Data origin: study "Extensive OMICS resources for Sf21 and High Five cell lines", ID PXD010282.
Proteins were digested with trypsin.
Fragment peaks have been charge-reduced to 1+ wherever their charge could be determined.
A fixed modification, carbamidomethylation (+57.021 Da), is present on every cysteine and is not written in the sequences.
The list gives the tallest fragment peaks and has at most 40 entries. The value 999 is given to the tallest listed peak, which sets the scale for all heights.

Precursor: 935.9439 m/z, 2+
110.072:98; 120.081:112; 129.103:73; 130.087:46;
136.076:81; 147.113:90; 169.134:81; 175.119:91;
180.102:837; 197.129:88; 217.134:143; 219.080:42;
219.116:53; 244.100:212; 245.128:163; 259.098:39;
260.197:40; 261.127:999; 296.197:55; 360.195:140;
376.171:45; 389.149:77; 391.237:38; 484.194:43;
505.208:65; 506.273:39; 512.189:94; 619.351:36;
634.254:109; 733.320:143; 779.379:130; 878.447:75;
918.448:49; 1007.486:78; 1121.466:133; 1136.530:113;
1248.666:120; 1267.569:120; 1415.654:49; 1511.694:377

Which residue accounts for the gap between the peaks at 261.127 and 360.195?
The distance between the peaks is 99.068, which fits the residue mass of valine (V), 99.068.

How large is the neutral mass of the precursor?
That works out to 1869.873 Da: (m/z − 1.00728) × 2.

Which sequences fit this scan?
LM[Oxidation]VPFMEEVCLDMIK
Estimated probability: 0.99

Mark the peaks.
imm(F) 120.081, y1-18 129.103, y1-17 130.087, y1 147.113, b2-64 197.129, int. PF-28 217.134, int. PF 245.128, y2 260.197, b2 261.127, b3-64 296.197, b3 360.195, int. PFM 376.171, int. EVC 389.149, y3 391.237, int. PFME 505.208, y5 619.351, int. PFMEE 634.254, int. PFMEEV 733.320, y6 779.379, y7 878.447, y8 1007.486, y9 1136.530, y10 1267.569, y12 1511.694

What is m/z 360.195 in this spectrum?
The ion b3 accounts for m/z 360.195: the first 3 residues (LMV), charge 1+.

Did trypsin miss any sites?
No.

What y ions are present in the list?
y1, y2, y3, y5, y6, y7, y8, y9, y10 and y12.

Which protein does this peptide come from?
unspecific monooxygenase (LOC118264054, A0A9R0E9G1, Spodoptera frugiperda), residues 143 to 157 (shared; other genes: 2).